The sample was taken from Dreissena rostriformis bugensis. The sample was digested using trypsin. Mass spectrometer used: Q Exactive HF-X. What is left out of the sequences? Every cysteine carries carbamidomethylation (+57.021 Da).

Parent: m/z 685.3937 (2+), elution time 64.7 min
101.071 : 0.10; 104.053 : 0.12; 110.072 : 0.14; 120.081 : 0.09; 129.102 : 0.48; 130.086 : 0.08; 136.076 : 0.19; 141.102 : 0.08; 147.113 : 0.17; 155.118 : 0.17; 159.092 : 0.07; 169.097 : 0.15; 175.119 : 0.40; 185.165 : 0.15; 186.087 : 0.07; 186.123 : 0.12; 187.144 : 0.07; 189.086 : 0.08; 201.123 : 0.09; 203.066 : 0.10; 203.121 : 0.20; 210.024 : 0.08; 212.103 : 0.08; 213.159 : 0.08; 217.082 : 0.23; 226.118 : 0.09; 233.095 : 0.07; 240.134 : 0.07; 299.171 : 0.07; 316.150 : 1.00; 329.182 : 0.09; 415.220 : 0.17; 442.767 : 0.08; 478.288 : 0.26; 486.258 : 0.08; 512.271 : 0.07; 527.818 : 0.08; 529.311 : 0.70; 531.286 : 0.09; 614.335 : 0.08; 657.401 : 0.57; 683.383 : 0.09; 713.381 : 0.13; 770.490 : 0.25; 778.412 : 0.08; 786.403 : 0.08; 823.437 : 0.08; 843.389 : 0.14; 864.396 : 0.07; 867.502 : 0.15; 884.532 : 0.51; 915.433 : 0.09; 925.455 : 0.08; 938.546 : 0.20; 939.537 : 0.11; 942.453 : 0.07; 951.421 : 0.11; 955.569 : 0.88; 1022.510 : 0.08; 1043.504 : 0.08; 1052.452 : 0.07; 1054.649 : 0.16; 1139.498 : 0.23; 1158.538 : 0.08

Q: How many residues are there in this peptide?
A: Number of residues: 13.

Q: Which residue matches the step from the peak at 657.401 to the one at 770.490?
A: The step is 113.089; leucine or isoleucine (L/I) has residue mass 113.084 and matches it.

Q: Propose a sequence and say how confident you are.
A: SDLVANIKPSAVR, confident, 99%

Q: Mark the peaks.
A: 316.150 [b(3)], 955.569 [y(9)], 529.311 [y(5)], 657.401 [y(6)], 884.532 [y(8)], 175.119 [y(1)], 478.288 [y(9)^2], 770.490 [y(7)], 938.546 [b(9)], 415.220 [b(4)], 1054.649 [y(10)], 867.502 [y(8)-NH3], 185.165 [internal LV-CO], 713.381 [b(7)], 203.066 [b(2)], 442.767 [y(8)^2], 527.818 [y(10)^2], 213.159 [internal LV], 486.258 [b(5)], 186.087 [internal AN], 299.171 [internal ANI]

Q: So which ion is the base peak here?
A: The signal at m/z 316.150 corresponds to b(3), namely the first 3 residues (SDL), charge 1+.

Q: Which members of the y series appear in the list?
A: y1, y5, y6, y7, y8, y9 and y10.

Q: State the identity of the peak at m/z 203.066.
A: m/z: 203.066 | Ion: b(2) | Description: the first 2 residues (SD), charge 1+

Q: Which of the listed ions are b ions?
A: b2, b3, b4, b5, b7 and b9.